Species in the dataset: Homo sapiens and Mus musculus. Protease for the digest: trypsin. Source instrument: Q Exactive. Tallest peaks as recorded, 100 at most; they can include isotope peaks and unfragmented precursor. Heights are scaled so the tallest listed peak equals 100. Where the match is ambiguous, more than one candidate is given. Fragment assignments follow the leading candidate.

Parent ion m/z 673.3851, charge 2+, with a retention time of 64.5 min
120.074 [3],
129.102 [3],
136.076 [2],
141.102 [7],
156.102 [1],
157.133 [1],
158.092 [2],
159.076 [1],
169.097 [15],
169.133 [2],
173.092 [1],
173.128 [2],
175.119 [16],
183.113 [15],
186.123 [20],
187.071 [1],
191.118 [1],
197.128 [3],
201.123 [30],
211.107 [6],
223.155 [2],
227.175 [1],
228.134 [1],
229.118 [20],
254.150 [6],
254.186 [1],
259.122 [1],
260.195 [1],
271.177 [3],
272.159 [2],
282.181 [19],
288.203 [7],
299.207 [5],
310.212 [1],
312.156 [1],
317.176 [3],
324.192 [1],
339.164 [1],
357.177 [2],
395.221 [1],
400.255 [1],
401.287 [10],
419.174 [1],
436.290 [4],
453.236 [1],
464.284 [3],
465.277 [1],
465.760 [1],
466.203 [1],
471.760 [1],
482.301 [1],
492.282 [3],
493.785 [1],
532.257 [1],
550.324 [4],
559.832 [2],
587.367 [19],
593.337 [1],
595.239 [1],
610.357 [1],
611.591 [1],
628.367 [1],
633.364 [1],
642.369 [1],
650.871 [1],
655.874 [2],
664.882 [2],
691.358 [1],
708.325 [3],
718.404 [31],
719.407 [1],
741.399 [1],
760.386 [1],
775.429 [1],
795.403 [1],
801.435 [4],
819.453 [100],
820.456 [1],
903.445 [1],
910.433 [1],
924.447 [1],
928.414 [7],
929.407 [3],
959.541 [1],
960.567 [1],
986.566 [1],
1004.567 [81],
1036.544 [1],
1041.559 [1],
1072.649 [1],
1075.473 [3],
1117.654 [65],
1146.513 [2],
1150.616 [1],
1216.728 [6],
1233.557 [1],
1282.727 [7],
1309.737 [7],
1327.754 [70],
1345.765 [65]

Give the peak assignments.
158.092  y1-NH3
175.119  y1
201.123  a2
211.107  b2-H2O
227.175  internal-LL
229.118  b2
271.177  y2-NH3
288.203  y2
299.207  internal-LK[Carbamidomethyl]
324.192  b3-H2O
400.255  internal-LK[Carbamidomethyl]T
401.287  y3
419.174  internal-TMW
493.785  y7-H2O++
532.257  internal-TMWL
550.324  y8-H2O++
587.367  y4
610.357  b5-H2O
628.367  b5
718.404  y5
719.407  y5 isotope
741.399  b6-H2O
819.453  y6
820.456  y6 isotope
986.566  y7-H2O
1004.567  y7
1117.654  y8
1216.728  y9
1345.765  precursor

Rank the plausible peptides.
EVLK[Carbamidomethyl]TMWLLR (prob. 90%)

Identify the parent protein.
Avidin (AVD, P02701, Gallus gallus), residues 115 to 124.

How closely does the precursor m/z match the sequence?
Expected m/z 673.3867; deviation -2.3 ppm.